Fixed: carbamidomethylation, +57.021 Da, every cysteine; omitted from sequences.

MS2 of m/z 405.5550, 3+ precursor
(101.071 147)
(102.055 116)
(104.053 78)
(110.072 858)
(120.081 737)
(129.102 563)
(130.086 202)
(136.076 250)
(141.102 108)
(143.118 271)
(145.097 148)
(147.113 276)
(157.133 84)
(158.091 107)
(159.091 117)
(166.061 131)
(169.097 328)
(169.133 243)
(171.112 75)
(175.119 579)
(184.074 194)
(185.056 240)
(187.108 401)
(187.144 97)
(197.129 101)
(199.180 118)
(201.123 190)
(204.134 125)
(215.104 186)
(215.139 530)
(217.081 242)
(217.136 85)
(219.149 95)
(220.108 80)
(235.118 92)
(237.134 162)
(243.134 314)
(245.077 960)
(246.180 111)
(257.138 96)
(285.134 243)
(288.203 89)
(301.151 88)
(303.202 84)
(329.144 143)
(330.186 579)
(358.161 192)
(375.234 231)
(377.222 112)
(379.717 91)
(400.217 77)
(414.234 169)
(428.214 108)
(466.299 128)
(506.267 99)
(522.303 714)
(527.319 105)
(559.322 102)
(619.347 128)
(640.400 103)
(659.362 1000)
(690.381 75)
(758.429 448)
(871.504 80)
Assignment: GGVDVPALEMVK
Probability correct: 90%
Error: +4.5 ppm
Taxon: Neurospora crassa
Residues the ladder does not order: G1-D4
Matched peaks: 102.055 immonium E, 104.053 immonium M, 129.102 y1-18, 130.086 y1-17, 147.113 y1, 246.180 y2, 301.151 a4, 329.144 b4, 377.222 y3, 400.217 a5, 428.214 b5, 506.267 y4, 619.347 y5, 690.381 y6

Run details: Origin (species): Neurospora crassa. Sample conditions: strain: FGSC 2489; genotype: wild type; medium: Vogel's salts, pre-grown on 2% sucrose; treatment: glucomannodextrins; dose: 2 mM; time: 2 minute. The peptides result from digestion with trypsin. The instrument used was Q Exactive.